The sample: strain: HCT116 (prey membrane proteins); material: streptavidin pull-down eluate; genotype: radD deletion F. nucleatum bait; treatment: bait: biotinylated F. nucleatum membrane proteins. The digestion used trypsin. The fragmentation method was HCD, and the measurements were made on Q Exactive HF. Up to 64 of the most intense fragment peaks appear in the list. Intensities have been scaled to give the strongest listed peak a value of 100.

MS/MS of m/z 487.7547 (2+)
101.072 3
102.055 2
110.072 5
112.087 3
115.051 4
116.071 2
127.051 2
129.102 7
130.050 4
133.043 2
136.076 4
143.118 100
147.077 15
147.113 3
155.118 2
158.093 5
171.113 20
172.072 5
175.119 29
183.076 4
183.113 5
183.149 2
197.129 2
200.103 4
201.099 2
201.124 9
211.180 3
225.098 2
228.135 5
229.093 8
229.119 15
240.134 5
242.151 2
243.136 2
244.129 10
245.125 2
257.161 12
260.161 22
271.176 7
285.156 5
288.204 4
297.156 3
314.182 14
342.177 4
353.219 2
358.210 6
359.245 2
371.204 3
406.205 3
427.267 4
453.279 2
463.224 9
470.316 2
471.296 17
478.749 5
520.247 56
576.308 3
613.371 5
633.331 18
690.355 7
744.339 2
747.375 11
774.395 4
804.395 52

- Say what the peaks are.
  112.087 R-NH3 immonium
115.051 int. GG
143.118 a2+
158.093 y1-NH3+
171.113 b2+
172.072 int. GGG
175.119 y1+
228.135 b3+
245.125 y2-NH3+
257.161 a4+
285.156 b4+
314.182 a5+
342.177 b5+
406.205 y4+
463.224 y5+
478.749 parent-H2O++
520.247 y6+
633.331 y7+
690.355 y8+
747.375 y9+
804.395 y10+

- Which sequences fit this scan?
  * GIGGGIGGGSSR	99%

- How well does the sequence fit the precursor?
  Theoretical m/z = 487.7543, thus error = +0.8 ppm.

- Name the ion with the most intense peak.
  m/z 143.118 is assigned as a2+, that is, the first 2 residues (GI), charge 1+, minus CO.

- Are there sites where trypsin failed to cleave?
  None present.